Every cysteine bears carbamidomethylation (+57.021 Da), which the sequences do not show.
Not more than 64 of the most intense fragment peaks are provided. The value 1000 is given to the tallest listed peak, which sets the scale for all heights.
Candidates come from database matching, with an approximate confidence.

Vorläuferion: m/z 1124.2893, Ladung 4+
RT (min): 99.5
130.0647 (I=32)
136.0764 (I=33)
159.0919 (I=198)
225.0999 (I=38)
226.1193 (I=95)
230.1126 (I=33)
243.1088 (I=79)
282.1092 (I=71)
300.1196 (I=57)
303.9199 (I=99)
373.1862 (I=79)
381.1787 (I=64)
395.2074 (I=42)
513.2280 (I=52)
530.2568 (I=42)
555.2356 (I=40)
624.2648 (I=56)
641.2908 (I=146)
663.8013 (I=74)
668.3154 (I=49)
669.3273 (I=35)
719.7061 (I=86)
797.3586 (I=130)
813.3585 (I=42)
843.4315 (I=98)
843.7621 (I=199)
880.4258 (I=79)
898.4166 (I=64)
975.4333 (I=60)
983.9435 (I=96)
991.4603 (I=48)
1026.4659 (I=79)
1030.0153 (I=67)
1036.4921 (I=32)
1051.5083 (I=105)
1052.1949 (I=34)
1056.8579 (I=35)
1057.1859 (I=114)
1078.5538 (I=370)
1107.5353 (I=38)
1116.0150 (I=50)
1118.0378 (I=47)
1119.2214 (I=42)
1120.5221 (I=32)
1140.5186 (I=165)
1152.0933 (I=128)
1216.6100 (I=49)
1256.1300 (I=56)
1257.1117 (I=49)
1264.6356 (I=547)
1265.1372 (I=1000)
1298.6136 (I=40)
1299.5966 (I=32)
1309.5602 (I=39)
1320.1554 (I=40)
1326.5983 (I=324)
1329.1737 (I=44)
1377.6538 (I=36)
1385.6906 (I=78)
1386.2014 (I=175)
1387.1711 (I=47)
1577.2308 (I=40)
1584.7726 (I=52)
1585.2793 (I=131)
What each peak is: 136.0764 = imm(Y); 159.0919 = imm(W); 225.0999 = b2; 226.1193 = int(QP); 230.1126 = int(TQ); 243.1088 = int(QN); 282.1092 = int(PDS-H2O); 300.1196 = int(PDS); 373.1862 = int(PQF); 395.2074 = b4; 555.2356 = b5; 641.2908 = int(PDSVNQ); 663.8013 = b11²⁺; 668.3154 = b6; 797.3586 = b7; 813.3585 = b14²⁺; 843.4315 = y21³⁺; 843.7621 = y21³⁺ iso1; 880.4258 = y14-H2O²⁺; 898.4166 = b8; 975.4333 = b17-NH3²⁺; 983.9435 = b17²⁺; 1026.4659 = b9; 1030.0153 = y17²⁺; 1056.8579 = y27³⁺; 1057.1859 = y27³⁺ iso1; 1078.5538 = y18²⁺; 1140.5186 = b10; 1152.0933 = y19²⁺; 1256.1300 = y21-NH3²⁺; 1264.6356 = y21²⁺; 1265.1372 = y21²⁺ iso1; 1309.5602 = b11-NH3; 1320.1554 = y22-NH3²⁺; 1326.5983 = b11; 1385.6906 = y23²⁺; 1386.2014 = y23²⁺ iso1; 1584.7726 = y27²⁺; 1585.2793 = y27²⁺ iso1
Peptide: HSGLCLETQNWPDSVNQPQFPPALLRPGEEYNHTTWFK [90%]
Modified residues: only the fixed ones
Elemental formula: C203H293N55O60S
Calculated mass: 4493.1288 Da
Bond coverage: 15 of 37
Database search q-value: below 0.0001
Source protein: Galactose mutarotase (Galm, Q8K157)
Species: Mus musculus
Stretches of unproven order: H1-S2, G3-L4, P12-S14, N16-Q17, P18-Q19, P22-K38

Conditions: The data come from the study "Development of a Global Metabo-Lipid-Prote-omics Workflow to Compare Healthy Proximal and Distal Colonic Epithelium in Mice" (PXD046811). Species: Mus musculus. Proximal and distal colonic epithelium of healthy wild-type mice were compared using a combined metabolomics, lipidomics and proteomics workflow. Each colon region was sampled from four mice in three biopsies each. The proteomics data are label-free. Conditions of this sample: genotype: wild type; health: healthy. Digested with trypsin. These are HCD spectra acquired on Q Exactive HF-X.